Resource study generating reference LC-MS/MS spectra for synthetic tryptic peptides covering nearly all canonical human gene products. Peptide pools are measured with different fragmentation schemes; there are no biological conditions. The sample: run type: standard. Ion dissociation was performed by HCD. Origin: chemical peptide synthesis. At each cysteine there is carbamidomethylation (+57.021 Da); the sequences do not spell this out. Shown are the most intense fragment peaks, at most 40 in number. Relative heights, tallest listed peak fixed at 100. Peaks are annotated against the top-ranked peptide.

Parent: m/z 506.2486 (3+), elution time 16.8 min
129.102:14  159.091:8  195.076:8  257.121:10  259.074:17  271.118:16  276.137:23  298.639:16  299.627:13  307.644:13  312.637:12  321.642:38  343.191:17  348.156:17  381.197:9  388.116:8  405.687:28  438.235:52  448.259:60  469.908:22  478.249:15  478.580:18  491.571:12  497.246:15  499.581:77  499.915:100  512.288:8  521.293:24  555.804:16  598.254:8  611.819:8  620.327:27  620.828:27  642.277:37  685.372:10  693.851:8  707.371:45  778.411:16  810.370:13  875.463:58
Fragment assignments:
521.293  y5
707.371  y6 +W
778.411  y7 +A
875.463  y8 +P
438.235  y8(2+)
381.197  b3 +SRH
271.118  b4(2+) +C
642.277  b5 +T
321.642  b5(2+)
810.370  b7 +PA
405.687  b7(2+)
129.102  y1-H2O
312.637  b5-H2O(2+)
159.091  imm(W)
Sequence: SRHCTPAWTTTAK
Est. probability: 0.99
PTMs: only the fixed ones
Elemental formula: C64H101N21O20S
Calculated monoisotopic mass: 1515.7252 Da
Precursor error: -0.8 ppm
Cleavages seen: 6 of 12